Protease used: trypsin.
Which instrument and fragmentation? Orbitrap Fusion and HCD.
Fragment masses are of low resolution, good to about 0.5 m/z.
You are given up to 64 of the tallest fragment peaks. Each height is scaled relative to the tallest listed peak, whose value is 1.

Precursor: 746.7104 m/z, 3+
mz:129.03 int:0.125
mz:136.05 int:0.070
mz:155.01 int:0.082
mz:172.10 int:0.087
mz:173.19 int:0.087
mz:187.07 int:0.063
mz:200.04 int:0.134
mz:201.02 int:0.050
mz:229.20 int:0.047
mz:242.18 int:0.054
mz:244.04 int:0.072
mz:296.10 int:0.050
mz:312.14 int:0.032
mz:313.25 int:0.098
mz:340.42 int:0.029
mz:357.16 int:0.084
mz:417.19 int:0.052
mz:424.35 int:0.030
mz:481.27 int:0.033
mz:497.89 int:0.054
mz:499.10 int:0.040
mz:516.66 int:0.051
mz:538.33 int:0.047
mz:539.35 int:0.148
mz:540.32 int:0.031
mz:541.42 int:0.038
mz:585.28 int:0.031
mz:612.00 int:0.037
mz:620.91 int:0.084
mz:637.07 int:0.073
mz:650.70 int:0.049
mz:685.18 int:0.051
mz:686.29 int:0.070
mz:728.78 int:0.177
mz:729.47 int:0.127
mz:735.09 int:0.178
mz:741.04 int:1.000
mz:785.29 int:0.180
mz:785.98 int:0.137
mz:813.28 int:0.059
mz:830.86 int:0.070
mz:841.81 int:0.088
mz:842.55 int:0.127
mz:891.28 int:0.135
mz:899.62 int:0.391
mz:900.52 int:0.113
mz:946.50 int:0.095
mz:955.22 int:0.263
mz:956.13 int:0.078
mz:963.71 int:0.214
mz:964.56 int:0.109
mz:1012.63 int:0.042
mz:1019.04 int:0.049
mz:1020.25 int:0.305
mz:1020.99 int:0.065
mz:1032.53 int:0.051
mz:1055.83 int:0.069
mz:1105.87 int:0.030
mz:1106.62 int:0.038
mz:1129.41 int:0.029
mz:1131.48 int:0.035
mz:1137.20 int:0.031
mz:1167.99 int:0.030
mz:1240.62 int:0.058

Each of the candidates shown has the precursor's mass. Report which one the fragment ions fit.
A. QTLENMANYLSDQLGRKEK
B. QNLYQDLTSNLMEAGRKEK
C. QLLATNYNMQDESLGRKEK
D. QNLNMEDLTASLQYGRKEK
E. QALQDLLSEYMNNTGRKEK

E, sequence QALQDLLSEYMNNTGRKEK. Matches (b and y ions) = 1 for A, 1 for B, 3 for C, 1 for D and 15 for E.

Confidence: firm
Annotation:
y1-H2O	129.03
imm. Y	136.05
a2	172.10
b2	200.04
b3-NH3	296.10
b3	313.25
b5-H2O	538.33
y9²⁺	539.35
y10²⁺	620.91
y12²⁺	728.78
precursor-H2O³⁺	741.04
y13²⁺	785.29
b15-H2O²⁺	830.86
y14²⁺	841.81
y15²⁺	899.62
y8	946.50
y16²⁺	963.71
y17²⁺	1020.25
y18²⁺	1055.83
y10	1240.62